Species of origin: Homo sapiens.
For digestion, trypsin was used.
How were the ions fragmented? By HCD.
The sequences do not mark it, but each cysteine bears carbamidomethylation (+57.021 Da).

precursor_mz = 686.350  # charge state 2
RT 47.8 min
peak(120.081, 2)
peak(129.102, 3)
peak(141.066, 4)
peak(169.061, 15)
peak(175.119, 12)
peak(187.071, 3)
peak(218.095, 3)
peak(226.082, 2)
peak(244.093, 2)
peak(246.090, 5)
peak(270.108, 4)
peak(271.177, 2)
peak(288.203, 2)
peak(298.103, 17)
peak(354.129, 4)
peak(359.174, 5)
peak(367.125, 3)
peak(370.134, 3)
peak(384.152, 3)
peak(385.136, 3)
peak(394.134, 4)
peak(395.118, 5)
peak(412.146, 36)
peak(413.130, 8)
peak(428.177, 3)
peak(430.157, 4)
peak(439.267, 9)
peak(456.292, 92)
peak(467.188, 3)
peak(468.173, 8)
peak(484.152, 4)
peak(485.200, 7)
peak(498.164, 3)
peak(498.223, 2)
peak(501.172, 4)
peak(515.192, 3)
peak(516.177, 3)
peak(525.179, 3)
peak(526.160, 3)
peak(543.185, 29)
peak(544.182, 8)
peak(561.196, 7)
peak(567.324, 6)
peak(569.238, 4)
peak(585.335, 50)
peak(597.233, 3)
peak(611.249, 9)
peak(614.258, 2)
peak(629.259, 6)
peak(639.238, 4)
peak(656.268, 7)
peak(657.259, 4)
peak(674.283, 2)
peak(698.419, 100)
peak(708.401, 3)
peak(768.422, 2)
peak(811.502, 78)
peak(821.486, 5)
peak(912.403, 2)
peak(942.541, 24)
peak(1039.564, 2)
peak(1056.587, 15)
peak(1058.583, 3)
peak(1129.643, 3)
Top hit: (+42.01)-SGENMLLEPALR (very strong)
Elemental formula: C58H98N16O20S; Bond coverage: 9 of 11; From protein: Uncharacterized protein C1orf87 (C1orf87, Q8N0U7); Protein's organism: Homo sapiens; Observed mass: 1370.685 Da; Order not fixed by the main ion series: S1-G2, P9-A10
Ion assignments: 169.06: b2-H2O; 175.12: y1; 187.07: b2; 218.10: internal NM-CO; 226.08: internal EN-H2O; 244.09: internal EN; 246.09: internal NM; 271.18: y2-NH3; 288.20: y2; 298.10: b3-H2O; 359.17: internal NML; 412.15: b4-H2O; 413.13: b4-NH3; 430.16: b4; 439.27: y4-NH3; 456.29: y4; 543.19: b5-H2O; 561.20: b5; 567.32: y5-H2O; 585.34: y5; 656.27: b6-H2O; 657.26: b6-NH3; 674.28: b6; 698.42: y6; 811.50: y7; 942.54: y8; 1039.56: y9-NH3; 1056.59: y9